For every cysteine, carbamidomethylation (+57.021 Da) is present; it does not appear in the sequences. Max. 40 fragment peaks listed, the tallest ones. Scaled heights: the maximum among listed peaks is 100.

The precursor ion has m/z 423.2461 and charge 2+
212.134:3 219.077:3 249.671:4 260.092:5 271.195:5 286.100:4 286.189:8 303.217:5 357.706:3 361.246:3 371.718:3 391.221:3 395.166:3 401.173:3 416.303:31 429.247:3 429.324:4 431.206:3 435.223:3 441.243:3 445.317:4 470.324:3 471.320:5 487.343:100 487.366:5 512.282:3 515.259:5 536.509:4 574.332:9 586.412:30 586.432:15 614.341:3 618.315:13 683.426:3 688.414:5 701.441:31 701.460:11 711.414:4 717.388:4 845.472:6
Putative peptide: GSDVAIKR
Confidence in the match: 0.99
Molecular formula: C35H64N12O12
Calculated monoisotopic mass: 844.4767 Da
Precursor mass error: +1.2 ppm
Intensity explained: 58%
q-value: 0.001
Assignments:
260.092  b3
286.189  y2-NH3
303.217  y2
416.303  y3
487.343  y4
586.412  y5
683.426  y6-H2O
701.441  y6

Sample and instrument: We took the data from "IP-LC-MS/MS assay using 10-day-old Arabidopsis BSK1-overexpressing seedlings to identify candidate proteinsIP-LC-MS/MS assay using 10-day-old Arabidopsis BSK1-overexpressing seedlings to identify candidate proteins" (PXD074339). Sample origin: Arabidopsis thaliana. Sample details: material: seedlings; time: 10 days; extract: anti-GFP immunoprecipitation. Proteolytic enzyme: trypsin. Recorded with CID fragmentation (instrument: timsTOF Pro).